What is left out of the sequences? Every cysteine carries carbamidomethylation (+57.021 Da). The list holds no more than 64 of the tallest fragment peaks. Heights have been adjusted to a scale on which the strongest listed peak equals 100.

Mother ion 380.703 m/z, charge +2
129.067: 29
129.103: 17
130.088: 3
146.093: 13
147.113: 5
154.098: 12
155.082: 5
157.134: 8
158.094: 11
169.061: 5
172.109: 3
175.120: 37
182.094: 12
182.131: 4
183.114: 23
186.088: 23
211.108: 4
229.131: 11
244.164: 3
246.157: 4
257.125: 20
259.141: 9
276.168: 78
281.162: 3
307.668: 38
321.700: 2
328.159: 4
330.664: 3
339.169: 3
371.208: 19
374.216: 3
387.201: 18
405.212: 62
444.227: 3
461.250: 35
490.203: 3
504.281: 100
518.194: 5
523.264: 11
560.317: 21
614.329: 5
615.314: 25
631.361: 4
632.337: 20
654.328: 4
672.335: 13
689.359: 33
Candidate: AGQVETR
Probability correct: 99%
Not ruled out: -
Formula: C30H53N11O12; Calculated monoisotopic mass: 759.3875 Da; Share of listed intensity explained: 69%; Cleavages seen: 6 of 6; Precursor neutral mass: 759.391 Da; Order taken from the database: none
Annotated peaks: b2 129.067; y1-NH3 158.094; y1 175.120; int GQ 186.088; a3 229.131; b3 257.125; y2-NH3 259.141; y2 276.168; y5-H2O²⁺ 307.668; b4-NH3 339.169; y3-H2O 387.201; y3 405.212; y4 504.281; y5-H2O 614.329; y5-NH3 615.314; y5 632.337; y6-NH3 672.335; y6 689.359

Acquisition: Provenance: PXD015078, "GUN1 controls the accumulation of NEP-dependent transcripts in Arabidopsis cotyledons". The sample derives from Arabidopsis thaliana. The sample: strain: Col-0; genotype: wild type; material: seedlings (cotyledons); treatment: lincomycin; time: 6 days after sowing; extract: soluble protein fraction. Protein digestion was performed with trypsin. Which instrument? Q Exactive.